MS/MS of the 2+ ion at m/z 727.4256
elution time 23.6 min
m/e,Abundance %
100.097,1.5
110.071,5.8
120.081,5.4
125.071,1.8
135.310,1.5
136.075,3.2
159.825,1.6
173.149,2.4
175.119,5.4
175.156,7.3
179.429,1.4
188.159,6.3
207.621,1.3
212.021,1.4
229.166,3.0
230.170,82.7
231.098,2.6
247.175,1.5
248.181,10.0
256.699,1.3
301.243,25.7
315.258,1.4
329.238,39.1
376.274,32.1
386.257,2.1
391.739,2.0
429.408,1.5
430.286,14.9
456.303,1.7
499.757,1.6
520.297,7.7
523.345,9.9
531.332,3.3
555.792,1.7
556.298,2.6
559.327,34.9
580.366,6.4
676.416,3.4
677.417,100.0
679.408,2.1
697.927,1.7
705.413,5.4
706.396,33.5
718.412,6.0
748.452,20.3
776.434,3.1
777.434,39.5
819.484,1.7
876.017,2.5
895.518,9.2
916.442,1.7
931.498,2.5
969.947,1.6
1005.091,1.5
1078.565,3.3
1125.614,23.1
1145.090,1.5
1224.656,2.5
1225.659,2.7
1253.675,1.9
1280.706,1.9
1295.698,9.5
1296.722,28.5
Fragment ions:
m/z 376.274: y1
m/z 523.345: y2
m/z 580.366: y3
m/z 677.417: y4
m/z 748.452: y5
m/z 895.518: y6
m/z 1125.614: y8
m/z 329.238: b1
m/z 430.286: b2
m/z 559.327: b3
m/z 706.396: b4
m/z 777.434: b5
m/z 931.498: b7
m/z 1078.565: b8
m/z 301.243: a1
m/z 531.332: a3
m/z 718.412: precursor-H2O²⁺
m/z 231.098: TE internal
m/z 120.081: imm F
m/z 230.170: tag ion
Putative IDs:
#1 (tmt)-VTEFAPGFK(tmt) 99%
Modifications: a TMT 6/10/11-plex tag on the N-terminus and a TMT 6/10/11-plex tag on K9
Monoisotopic mass: 1452.8382 Da
Matched intensity: 76%
Backbone bonds with an ion: 8 of 8
Observed mass: 1452.837 Da

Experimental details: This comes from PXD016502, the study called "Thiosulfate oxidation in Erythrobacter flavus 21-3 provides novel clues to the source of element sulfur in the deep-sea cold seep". The analysed material came from Qipengyuania flava. enzyme=trypsin. Fragmentation: HCD; instrument: Q Exactive Plus.